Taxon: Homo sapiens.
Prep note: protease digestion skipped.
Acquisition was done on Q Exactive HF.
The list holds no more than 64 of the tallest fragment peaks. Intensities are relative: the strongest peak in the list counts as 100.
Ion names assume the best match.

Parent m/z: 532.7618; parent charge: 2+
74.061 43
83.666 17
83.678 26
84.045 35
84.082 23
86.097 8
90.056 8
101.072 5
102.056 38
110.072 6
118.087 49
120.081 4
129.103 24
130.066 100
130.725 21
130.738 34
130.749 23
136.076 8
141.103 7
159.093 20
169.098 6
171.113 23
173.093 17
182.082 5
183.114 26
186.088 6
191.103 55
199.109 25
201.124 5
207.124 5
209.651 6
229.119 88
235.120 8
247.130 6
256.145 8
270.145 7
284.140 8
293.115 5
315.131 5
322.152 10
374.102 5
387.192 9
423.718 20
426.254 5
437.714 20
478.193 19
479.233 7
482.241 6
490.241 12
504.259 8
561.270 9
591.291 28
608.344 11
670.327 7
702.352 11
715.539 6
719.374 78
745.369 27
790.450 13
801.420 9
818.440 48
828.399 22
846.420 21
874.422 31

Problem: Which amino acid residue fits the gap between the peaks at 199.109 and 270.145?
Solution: The residue matching the gap of 71.036 is alanine (A), residue mass 71.037.

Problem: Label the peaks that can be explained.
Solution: y1 +A 90.056, y2 +T 191.103, y5 +SPW 561.270, y9(2+) 482.241, b2 +TP 199.109, b3 +A 270.145, b5 +PH 504.259, b6 +S 591.291, b8 +PW 874.422, b8(2+) 437.714, y2-H2O 173.093, b7-H2O 670.327, b9-H2O(2+) 479.233, a1 74.061, a2 171.113, internal-PHS 322.152, internal-PAPHS 490.241, immonium H 110.072, immonium W 159.093

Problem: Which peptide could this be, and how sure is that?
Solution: TPAPHSPWTA 0.99

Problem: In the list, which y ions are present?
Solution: y1, y2, y5 and y9.

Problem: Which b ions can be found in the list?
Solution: b2, b3, b5, b6 and b8.

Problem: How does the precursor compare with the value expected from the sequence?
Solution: A theoretical m/z of 532.7616 puts the error at +0.3 ppm.